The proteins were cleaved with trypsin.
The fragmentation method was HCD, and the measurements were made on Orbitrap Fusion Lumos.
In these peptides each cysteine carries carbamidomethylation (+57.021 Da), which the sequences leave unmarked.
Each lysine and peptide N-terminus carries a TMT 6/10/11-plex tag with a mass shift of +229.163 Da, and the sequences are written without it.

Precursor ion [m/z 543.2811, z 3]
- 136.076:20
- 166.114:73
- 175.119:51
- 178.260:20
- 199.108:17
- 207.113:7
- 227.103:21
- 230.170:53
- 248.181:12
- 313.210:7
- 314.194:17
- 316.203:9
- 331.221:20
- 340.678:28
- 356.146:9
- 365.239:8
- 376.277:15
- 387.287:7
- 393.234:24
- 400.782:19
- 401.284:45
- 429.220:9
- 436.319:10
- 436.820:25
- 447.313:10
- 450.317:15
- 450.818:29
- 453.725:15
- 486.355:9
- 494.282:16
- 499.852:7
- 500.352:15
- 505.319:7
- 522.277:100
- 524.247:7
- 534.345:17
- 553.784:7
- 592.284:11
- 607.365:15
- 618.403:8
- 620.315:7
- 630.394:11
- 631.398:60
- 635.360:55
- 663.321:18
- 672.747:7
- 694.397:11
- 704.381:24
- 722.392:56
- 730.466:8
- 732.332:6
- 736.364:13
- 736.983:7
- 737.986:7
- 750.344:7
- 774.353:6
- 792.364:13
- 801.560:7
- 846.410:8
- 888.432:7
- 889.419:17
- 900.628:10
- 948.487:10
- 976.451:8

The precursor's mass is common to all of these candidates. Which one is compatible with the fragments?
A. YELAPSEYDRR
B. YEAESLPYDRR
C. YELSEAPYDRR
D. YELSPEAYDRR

YELSPEAYDRR, option D. Matched ions (b and y): 7 for A, 6 for B, 9 for C and 11 for D.

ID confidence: 99%
Explained peaks:
Y immonium 136.076
y2²⁺ 166.114
y1 175.119
internal-PE-CO 199.108
internal-PE 227.103
intact tag 230.170
y2-H2O 313.210
y2-NH3 314.194
y2 331.221
y5²⁺ 340.678
a1 365.239
b1 393.234
y3-NH3 429.220
y7²⁺ 453.725
a2 494.282
b2 522.277
y9²⁺ 553.784
y4-NH3 592.284
a3 607.365
b3 635.360
y5-NH3 663.321
a4 694.397
b4-H2O 704.381
b4 722.392
internal-PEAYDR 732.332
y6-NH3 792.364
y7-H2O 888.432
y7-NH3 889.419
b6 948.487
y8-NH3 976.451
Probable second peptide in the scan: KITVVPSAK (3+, m/z 544.03): y1 376.277, y2 447.313, y3 534.345, y4 631.398, y5 730.466, b3 801.560, b4 900.628